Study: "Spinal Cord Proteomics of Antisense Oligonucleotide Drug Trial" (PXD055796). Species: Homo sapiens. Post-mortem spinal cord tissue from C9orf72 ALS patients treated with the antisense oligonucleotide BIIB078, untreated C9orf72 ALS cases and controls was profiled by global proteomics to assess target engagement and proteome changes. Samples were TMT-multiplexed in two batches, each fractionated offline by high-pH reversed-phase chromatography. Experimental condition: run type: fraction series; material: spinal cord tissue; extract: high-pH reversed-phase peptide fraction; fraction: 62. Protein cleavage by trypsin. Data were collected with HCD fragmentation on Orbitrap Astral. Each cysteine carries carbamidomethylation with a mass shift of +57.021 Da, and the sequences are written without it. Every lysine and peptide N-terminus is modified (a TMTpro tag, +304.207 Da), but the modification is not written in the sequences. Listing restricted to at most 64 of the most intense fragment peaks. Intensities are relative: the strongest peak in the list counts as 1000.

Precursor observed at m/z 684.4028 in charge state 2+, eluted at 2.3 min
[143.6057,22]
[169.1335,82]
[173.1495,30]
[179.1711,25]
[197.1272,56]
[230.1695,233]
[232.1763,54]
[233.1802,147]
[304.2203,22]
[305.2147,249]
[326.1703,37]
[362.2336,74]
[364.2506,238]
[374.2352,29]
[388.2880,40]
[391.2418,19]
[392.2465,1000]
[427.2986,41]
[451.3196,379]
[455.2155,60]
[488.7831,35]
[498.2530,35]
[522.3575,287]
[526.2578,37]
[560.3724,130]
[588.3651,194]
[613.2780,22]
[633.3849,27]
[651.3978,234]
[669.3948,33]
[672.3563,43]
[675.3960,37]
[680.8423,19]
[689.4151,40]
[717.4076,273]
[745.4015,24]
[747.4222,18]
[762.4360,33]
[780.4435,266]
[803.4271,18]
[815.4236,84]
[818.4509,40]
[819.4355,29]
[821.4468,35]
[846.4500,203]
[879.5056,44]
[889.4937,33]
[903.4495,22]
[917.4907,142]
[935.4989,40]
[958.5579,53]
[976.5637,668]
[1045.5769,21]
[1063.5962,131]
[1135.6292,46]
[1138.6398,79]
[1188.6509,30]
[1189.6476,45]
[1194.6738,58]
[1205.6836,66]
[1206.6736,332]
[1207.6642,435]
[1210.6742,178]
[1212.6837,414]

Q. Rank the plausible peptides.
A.
1) SPVEEAK - 0.99

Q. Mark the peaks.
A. 392.2465 = b1, 976.5637 = y6, 451.3196 = y1, 522.3575 = y2, 717.4076 = b4, 780.4435 = y4, 305.2147 = whole tag, 364.2506 = a1, 651.3978 = y3, 846.4500 = b5, 588.3651 = b3, 917.4907 = b6, 560.3724 = a3, 169.1335 = int(PV-CO), 455.2155 = int(PVEE), 197.1272 = int(PV), 958.5579 = y6-H2O, 879.5056 = y5, 689.4151 = a4, 818.4509 = a5, 326.1703 = int(PVE), 675.3960 = precursor-H2O++, 488.7831 = y6++, 762.4360 = y4-H2O, 889.4937 = a6, 633.3849 = y3-H2O

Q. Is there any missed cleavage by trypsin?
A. Zero.